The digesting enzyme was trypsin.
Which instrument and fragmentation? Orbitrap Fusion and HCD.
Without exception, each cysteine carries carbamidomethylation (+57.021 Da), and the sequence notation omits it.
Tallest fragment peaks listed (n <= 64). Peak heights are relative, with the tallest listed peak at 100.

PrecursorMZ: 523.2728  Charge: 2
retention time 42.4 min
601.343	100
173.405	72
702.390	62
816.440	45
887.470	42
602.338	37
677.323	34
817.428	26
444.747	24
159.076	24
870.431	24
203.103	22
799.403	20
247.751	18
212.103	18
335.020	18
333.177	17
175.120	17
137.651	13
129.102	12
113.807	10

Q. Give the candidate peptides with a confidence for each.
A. ASANTGQQLR
Probability correct: 0.99

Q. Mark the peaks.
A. 175.120: y1, 601.343: y5, 702.390: y6, 816.440: y7, 887.470: y8, 159.076: b2, 799.403: y7-NH3, 212.103: b3-H2O